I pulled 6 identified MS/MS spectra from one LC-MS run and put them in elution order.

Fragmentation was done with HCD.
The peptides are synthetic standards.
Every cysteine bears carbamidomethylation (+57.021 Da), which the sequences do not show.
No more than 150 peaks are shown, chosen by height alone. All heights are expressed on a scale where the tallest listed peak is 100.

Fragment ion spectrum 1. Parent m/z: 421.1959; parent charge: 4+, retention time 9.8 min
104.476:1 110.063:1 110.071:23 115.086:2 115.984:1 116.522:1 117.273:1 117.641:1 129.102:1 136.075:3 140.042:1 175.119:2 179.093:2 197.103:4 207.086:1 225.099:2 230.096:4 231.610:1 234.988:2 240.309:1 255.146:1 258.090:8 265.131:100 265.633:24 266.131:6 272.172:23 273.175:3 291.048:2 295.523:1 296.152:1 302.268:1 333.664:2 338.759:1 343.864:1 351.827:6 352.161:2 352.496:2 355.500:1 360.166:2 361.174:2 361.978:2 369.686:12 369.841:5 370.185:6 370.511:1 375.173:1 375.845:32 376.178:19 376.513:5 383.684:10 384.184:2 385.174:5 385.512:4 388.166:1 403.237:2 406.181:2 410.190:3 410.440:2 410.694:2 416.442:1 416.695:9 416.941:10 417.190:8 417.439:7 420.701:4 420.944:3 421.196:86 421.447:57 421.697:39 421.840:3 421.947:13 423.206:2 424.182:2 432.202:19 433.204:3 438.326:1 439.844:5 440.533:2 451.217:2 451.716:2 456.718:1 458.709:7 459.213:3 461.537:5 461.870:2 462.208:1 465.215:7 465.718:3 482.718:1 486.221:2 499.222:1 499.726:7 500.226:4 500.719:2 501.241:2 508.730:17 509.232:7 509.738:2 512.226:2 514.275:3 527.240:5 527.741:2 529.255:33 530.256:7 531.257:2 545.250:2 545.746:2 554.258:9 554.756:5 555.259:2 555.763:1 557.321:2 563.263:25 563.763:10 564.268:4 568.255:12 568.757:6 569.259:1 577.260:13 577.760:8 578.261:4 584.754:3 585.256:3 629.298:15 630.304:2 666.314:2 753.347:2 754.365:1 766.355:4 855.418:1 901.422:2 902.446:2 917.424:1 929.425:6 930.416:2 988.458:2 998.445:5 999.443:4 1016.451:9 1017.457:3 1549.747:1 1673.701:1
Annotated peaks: 110.07 = imm. H, 136.08 = imm. Y, 175.12 = y1, 197.10 = int SH-CO, 207.09 = int SH-H2O, 225.10 = int SH, 230.10 = int PC-CO, 255.15 = y2-NH3, 258.09 = int PC, 265.13 = y4 2+, 265.63 = y4 2+ iso1, 272.17 = y2, 273.18 = y2 iso1, 333.66 = y5 2+, 351.83 = y8 3+, 352.16 = y8 3+ iso1, 352.50 = y8 3+ iso2, 375.17 = b7-NH3 2+, 383.68 = b7 2+, 384.18 = b7 2+ iso1, 385.17 = b10 3+, 385.51 = b10 3+ iso1, 416.70 = prec-H2O 4+, 416.94 = prec-NH3 4+, 417.19 = prec-NH3 4+ iso1, 417.44 = prec-NH3 4+ iso2, 421.20 = prec 4+, 421.45 = prec 4+ iso1, 421.70 = prec 4+ iso2, 421.95 = prec 4+ iso3, 432.20 = y3, 433.20 = y3 iso1, 458.71 = y7 2+, 459.21 = y7 2+ iso1, 465.22 = b8 2+, 465.72 = b8 2+ iso1, 499.73 = b9-H2O 2+, 500.23 = b9-H2O 2+ iso1, 508.73 = b9 2+, 509.23 = b9 2+ iso1, 509.74 = b9 2+ iso2, 512.23 = y4-NH3, 514.28 = b5, 527.24 = y8 2+, 527.74 = y8 2+ iso1, 529.26 = y4, 530.26 = y4 iso1, 531.26 = y4 iso2, 568.26 = b10-H2O 2+, 568.76 = b10-H2O 2+ iso1, 569.26 = b10-H2O 2+ iso2, 577.26 = b10 2+, 577.76 = b10 2+ iso1, 578.26 = b10 2+ iso2, 584.75 = y9 2+, 585.26 = y9 2+ iso1, 629.30 = b6, 630.30 = b6 iso1, 666.31 = y5, 753.35 = y6, 766.36 = b7, 901.42 = a8, 929.43 = b8, 988.46 = a9, 998.45 = b9-H2O, 999.44 = b9-H2O iso1, 1016.45 = b9, 1017.46 = b9 iso1
Peptide matches:
- TRAGQDHYSHPCPR 99%
Mods: only the fixed ones
Calculated mass: 1680.7539 Da
Error: +0.3 ppm
Order taken from the database: T1-Q5

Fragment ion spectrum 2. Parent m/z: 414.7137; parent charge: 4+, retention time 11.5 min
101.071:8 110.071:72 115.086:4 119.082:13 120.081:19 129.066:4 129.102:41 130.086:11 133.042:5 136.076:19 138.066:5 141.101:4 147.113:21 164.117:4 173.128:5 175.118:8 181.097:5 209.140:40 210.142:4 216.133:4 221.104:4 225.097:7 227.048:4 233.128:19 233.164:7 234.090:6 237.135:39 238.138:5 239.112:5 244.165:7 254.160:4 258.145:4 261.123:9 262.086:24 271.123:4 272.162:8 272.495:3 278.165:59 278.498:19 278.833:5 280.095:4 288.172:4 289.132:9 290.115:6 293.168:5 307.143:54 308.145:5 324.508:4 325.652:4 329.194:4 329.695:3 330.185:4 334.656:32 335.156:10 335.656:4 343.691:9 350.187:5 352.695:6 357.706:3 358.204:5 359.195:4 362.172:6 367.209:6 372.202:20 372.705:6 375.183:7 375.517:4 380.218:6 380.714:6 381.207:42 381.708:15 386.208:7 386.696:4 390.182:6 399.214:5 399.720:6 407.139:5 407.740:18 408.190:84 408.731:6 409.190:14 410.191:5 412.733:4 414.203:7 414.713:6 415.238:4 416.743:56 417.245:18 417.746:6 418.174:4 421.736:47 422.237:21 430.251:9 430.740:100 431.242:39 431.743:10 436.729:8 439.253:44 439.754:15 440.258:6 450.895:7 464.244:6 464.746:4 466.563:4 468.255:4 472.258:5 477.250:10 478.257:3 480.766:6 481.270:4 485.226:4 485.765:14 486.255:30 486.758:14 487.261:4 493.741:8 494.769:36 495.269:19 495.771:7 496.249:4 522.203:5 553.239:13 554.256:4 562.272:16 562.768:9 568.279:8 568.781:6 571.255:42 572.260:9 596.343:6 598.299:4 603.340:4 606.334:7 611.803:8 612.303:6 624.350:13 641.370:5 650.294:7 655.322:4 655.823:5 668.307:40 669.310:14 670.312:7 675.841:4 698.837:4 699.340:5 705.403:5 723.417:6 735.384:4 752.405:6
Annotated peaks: 101.07 = imm. Q, 110.07 = imm. H, 129.10 = y1-H2O, 130.09 = y1-NH3, 133.04 = imm. C(cam), 136.08 = imm. Y, 147.11 = y1, 209.14 = a2, 210.14 = a2 iso1, 221.10 = int TH-H2O, 233.13 = int PY-CO, 234.09 = int TC-CO, 237.14 = b2, 238.14 = b2 iso1, 239.11 = int TH, 258.15 = int TGV, 261.12 = int PY, 262.09 = int TC, 289.13 = y2-H2O, 290.12 = y2-NH3, 293.17 = b5-H2O 2+, 307.14 = y2, 308.15 = y2 iso1, 325.65 = y5-H2O 2+, 330.19 = b9 3+, 334.66 = y5 2+, 335.16 = y5 2+ iso1, 335.66 = y5 2+ iso2, 343.69 = b6-H2O 2+, 352.70 = b6 2+, 362.17 = int PYT, 367.21 = int KTH, 372.20 = b7-H2O 2+, 372.71 = b7-H2O 2+ iso1, 381.21 = b7 2+, 381.71 = b7 2+ iso1, 390.18 = y3-H2O, 408.19 = y3, 409.19 = y3 iso1, 410.19 = y3 iso2, 414.71 = prec 4+, 421.74 = b8-H2O 2+, 422.24 = b8-H2O 2+ iso1, 430.74 = b8 2+, 431.24 = b8 2+ iso1, 431.74 = b8 2+ iso2, 468.26 = int KTHT, 485.77 = b9-H2O 2+, 486.26 = b9-NH3 2+, 486.76 = b9-NH3 2+ iso1, 487.26 = b9-NH3 2+ iso2, 494.77 = b9 2+, 495.27 = b9 2+ iso1, 495.77 = b9 2+ iso2, 522.20 = int PYTC, 553.24 = y4-H2O, 571.26 = y4, 572.26 = y4 iso1, 603.34 = b5, 650.29 = y5-H2O, 668.31 = y5, 669.31 = y5 iso1, 670.31 = y5 iso2
Peptide matches:
- HVKTHTGVQPYTCK 99%
Mods: only the fixed ones
Calculated mass: 1654.8250 Da
Error: +0.4 ppm
Order taken from the database: H1-V2, K3-H5

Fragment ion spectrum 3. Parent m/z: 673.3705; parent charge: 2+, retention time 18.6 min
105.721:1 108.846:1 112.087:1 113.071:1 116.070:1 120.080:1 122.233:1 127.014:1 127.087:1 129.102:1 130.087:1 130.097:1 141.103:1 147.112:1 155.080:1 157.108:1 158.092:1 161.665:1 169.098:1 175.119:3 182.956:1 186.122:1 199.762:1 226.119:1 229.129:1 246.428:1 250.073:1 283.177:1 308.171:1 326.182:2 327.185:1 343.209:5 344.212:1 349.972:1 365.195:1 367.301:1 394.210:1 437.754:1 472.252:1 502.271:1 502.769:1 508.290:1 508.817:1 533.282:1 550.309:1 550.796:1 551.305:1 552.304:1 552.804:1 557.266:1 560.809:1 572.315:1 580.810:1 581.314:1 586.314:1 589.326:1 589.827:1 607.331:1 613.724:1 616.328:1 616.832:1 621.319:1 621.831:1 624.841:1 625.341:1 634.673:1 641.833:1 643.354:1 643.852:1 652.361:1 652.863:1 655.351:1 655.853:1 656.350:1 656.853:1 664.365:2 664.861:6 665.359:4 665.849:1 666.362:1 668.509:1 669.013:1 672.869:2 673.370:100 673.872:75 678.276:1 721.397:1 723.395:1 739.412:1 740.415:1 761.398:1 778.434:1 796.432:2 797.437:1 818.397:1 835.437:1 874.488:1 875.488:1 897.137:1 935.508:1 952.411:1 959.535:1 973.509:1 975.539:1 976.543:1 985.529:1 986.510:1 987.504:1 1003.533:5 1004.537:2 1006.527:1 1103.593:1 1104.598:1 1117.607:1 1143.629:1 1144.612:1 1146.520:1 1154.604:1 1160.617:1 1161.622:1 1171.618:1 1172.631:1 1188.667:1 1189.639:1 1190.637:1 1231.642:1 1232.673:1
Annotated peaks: 112.09 = imm. R-NH3, 141.10 = a2, 157.11 = y1-H2O, 158.09 = y1-NH3, 169.10 = b2, 175.12 = y1, 226.12 = b3, 229.13 = y2-NH3, 326.18 = y3-NH3, 327.19 = y3-NH3 iso1, 343.21 = y3, 344.21 = y3 iso1, 394.21 = b5, 437.75 = b10 2+, 472.25 = y4, 502.27 = b11 2+, 502.77 = b11 2+ iso1, 533.28 = b6-NH3, 550.31 = b6, 550.80 = b12 2+, 552.30 = y11-NH3 2+, 552.80 = y11-NH3 2+ iso1, 560.81 = y11 2+, 580.81 = y12-NH3 2+, 581.31 = y12-NH3 2+ iso1, 586.31 = b13 2+, 589.33 = y12 2+, 589.83 = y12 2+ iso1, 607.33 = b7, 616.33 = y13-NH3 2+, 616.83 = y13-NH3 2+ iso1, 624.84 = y13 2+, 625.34 = y13 2+ iso1, 664.37 = prec-H2O 2+, 664.86 = prec-NH3 2+, 665.36 = prec-NH3 2+ iso1, 673.37 = prec 2+, 673.87 = prec 2+ iso1, 721.40 = y7-H2O, 739.41 = y7, 740.42 = y7 iso1, 761.40 = b9, 796.43 = y8, 797.44 = y8 iso1, 874.49 = b10, 875.49 = b10 iso1, 935.51 = y9-NH3, 975.54 = a11, 976.54 = a11 iso1, 985.53 = b11-H2O, 986.51 = b11-NH3, 1003.53 = b11, 1004.54 = b11 iso1, 1103.59 = y11-NH3, 1104.60 = y11-NH3 iso1, 1143.63 = a13, 1154.60 = b13-NH3, 1160.62 = y12-NH3, 1161.62 = y12-NH3 iso1, 1171.62 = b13, 1172.63 = b13 iso1, 1231.64 = y13-NH3
Peptide matches:
- PAGPARGPGLEPAR 99%
Mods: none
Calculated mass: 1344.7262 Da
Error: +0.2 ppm
Order taken from the database: P4-A5, P8-G9

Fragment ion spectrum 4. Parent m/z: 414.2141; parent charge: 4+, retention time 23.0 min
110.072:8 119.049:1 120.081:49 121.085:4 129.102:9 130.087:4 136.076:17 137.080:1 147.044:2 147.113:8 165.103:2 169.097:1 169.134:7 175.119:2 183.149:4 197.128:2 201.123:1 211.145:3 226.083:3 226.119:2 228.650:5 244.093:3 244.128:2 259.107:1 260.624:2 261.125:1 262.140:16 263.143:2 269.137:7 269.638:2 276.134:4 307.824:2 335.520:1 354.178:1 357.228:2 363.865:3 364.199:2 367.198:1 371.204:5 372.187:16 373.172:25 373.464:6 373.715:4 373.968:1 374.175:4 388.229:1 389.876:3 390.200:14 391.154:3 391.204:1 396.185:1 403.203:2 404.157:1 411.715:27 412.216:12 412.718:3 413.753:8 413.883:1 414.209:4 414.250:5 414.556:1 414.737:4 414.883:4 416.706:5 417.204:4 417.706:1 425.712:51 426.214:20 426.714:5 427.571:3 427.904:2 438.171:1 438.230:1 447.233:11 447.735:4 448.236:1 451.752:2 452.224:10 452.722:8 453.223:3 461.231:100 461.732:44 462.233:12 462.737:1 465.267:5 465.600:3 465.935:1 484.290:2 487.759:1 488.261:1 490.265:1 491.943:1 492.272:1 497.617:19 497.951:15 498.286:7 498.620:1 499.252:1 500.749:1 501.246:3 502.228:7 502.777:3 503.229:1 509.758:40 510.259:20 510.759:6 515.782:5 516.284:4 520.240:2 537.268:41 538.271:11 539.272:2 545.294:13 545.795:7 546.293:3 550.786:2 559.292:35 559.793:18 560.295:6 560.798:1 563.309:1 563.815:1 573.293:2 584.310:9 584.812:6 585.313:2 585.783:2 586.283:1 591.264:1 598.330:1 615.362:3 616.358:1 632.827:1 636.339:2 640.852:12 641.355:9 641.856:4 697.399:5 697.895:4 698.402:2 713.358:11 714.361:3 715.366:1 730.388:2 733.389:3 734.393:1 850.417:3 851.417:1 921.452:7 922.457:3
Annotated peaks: 110.07 = imm. H, 120.08 = b2-NH3 2+, 129.10 = y1-H2O, 130.09 = y1-NH3, 147.11 = y1, 169.10 = int AP, 169.13 = int PV-CO, 197.13 = int PV, 244.09 = int QD, 244.13 = y2-H2O, 260.62 = y4-NH3 2+, 261.13 = y4-NH3 2+ iso1, 262.14 = y2, 263.14 = y2 iso1, 269.14 = y4 2+, 269.64 = y4 2+ iso1, 276.13 = int FQ, 307.82 = b8 3+, 354.18 = b3-NH3, 367.20 = y6 2+, 371.20 = b3, 372.19 = y3-H2O, 373.17 = y3-NH3, 390.20 = y3, 391.20 = y3 iso1, 416.71 = b7-H2O 2+, 417.20 = b7-H2O 2+ iso1, 417.71 = b7-H2O 2+ iso2, 425.71 = b7 2+, 426.21 = b7 2+ iso1, 426.71 = b7 2+ iso2, 438.17 = int NDHA, 452.22 = b8-H2O 2+, 452.72 = b8-H2O 2+ iso1, 453.22 = b8-H2O 2+ iso2, 461.23 = b8 2+, 461.73 = b8 2+ iso1, 462.23 = b8 2+ iso2, 462.74 = b8 2+ iso3, 484.29 = b4, 500.75 = b9-H2O 2+, 501.25 = b9-NH3 2+, 509.76 = b9 2+, 510.26 = b9 2+ iso1, 510.76 = b9 2+ iso2, 520.24 = y4-NH3, 537.27 = y4, 538.27 = y4 iso1, 539.27 = y4 iso2, 559.29 = b10 2+, 559.79 = b10 2+ iso1, 560.30 = b10 2+ iso2, 560.80 = b10 2+ iso3, 585.78 = y10 2+, 586.28 = y10 2+ iso1, 598.33 = b5, 632.83 = b11 2+, 636.34 = y5, 713.36 = b6, 714.36 = b6 iso1, 715.37 = b6 iso2, 733.39 = y6, 734.39 = y6 iso1, 850.42 = b7, 851.42 = b7 iso1, 921.45 = b8, 922.46 = b8 iso1
Peptide matches:
- VRDINDHAPVFQDK 99%
Mods: none
Calculated mass: 1652.8271 Da
Error: +0.1 ppm
Order taken from the database: V1-D3

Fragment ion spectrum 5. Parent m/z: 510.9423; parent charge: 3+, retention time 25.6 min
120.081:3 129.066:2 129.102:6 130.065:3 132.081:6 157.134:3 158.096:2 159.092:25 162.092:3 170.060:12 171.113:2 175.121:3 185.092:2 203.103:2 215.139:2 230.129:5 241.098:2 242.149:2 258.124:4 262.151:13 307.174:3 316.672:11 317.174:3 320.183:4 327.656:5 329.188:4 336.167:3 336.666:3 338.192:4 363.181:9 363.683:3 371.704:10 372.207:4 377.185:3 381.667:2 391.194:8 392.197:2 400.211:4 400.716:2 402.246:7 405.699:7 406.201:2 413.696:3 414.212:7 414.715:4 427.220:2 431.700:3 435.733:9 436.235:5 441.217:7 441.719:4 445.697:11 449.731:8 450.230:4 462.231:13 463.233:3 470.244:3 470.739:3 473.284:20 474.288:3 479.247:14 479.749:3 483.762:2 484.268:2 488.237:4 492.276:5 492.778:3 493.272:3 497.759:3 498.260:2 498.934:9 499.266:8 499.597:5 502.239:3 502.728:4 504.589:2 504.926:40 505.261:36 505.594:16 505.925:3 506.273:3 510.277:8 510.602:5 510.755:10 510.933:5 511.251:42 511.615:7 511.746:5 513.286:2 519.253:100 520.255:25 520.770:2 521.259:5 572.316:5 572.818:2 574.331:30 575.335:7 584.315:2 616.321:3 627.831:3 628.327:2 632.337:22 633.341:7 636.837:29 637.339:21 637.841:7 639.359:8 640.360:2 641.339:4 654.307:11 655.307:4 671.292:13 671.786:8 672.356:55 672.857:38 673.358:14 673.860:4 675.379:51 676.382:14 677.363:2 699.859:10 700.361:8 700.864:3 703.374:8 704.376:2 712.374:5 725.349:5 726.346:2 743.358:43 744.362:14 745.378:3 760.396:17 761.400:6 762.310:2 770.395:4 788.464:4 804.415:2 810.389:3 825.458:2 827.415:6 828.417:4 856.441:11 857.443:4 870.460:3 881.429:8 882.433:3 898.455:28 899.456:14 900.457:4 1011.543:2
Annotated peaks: 175.12 = y1, 185.09 = b3-H2O 2+, 327.66 = b6-H2O 2+, 329.19 = y6-H2O 2+, 338.19 = y6 2+, 363.18 = b7-H2O 2+, 363.68 = b7-H2O 2+ iso1, 402.25 = y3, 470.24 = b9-H2O 2+, 470.74 = b9-NH3 2+, 473.28 = y4, 474.29 = y4 iso1, 479.25 = b9 2+, 479.75 = b9 2+ iso1, 488.24 = b4, 513.29 = y10-H2O 2+, 520.77 = b10-H2O 2+, 574.33 = y5, 575.34 = y5 iso1, 654.31 = b6-H2O, 655.31 = b6-H2O iso1, 675.38 = y6, 676.38 = y6 iso1, 725.35 = b7-H2O, 726.35 = b7-H2O iso1, 743.36 = b7, 744.36 = b7 iso1, 788.46 = y7, 856.44 = b8, 857.44 = b8 iso1
Peptide matches:
- KEETPSAITTANIR 99%
Mods: none
Calculated mass: 1529.8049 Da
Error: +0.1 ppm
Order taken from the database: K1-T4, P5-A7, N12-I13

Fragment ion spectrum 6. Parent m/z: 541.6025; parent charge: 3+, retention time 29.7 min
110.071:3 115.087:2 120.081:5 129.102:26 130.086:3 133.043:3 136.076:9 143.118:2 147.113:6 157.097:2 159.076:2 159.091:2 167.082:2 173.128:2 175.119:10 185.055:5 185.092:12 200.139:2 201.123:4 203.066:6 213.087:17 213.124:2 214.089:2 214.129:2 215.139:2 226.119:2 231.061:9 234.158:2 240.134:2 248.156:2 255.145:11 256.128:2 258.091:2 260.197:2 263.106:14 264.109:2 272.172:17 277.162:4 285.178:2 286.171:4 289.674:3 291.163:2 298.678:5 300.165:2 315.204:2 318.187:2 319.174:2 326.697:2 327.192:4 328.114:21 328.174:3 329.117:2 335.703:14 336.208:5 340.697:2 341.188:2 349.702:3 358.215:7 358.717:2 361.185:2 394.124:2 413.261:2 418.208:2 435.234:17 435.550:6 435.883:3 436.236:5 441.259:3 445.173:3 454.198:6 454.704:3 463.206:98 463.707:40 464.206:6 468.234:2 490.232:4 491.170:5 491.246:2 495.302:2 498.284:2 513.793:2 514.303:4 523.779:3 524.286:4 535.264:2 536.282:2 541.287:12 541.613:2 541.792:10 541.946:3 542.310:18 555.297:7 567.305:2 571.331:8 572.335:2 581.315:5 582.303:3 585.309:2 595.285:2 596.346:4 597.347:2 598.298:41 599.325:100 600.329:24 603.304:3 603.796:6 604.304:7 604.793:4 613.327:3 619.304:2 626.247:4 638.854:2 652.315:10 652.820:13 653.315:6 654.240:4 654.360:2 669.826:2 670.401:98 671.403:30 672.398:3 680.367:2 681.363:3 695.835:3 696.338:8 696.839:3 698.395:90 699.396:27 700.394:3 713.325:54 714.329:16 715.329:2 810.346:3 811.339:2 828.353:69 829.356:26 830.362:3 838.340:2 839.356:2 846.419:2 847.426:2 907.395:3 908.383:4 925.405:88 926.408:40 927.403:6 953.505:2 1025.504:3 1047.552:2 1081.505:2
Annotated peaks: 129.10 = int GV-CO, 136.08 = imm. Y, 157.10 = int GV, 159.08 = int TG, 175.12 = y1, 185.09 = int PD-CO, 203.07 = int DD-CO, 213.09 = int PD, 214.09 = int PD iso1, 214.13 = b2, 215.14 = int LT, 231.06 = int DD, 255.15 = y2-NH3, 272.17 = y2, 291.16 = b6-H2O 2+, 300.17 = b6 2+, 328.11 = int PDD, 328.17 = b3, 329.12 = int PDD iso1, 340.70 = b7-H2O 2+, 341.19 = b7-NH3 2+, 349.70 = b7 2+, 394.12 = int DDY, 413.26 = a4, 418.21 = y3-NH3, 435.23 = y3, 436.24 = y3 iso1, 441.26 = b4, 454.20 = y7-H2O 2+, 454.70 = y7-H2O 2+ iso1, 463.21 = y7 2+, 463.71 = y7 2+ iso1, 464.21 = y7 2+ iso2, 571.33 = a6, 572.34 = a6 iso1, 581.32 = b6-H2O, 582.30 = b6-NH3, 598.30 = y4, 599.33 = b6, 600.33 = b6 iso1, 654.24 = int PDDYY, 670.40 = a7, 671.40 = a7 iso1, 681.36 = b7-NH3, 696.34 = y12-H2O 2+, 696.84 = y12-H2O 2+ iso1, 698.40 = b7, 699.40 = b7 iso1, 700.39 = b7 iso2, 713.33 = y5, 714.33 = y5 iso1, 715.33 = y5 iso2, 810.35 = y6-H2O, 828.35 = y6, 829.36 = y6 iso1, 830.36 = y6 iso2, 907.40 = y7-H2O, 908.38 = y7-NH3, 925.41 = y7, 926.41 = y7 iso1, 1025.50 = b10, 1081.51 = y9
Peptide matches:
- GRNLTGVPDDYYPR 99%
Mods: none
Calculated mass: 1621.7849 Da
Error: +0.5 ppm
Order taken from the database: G1-R2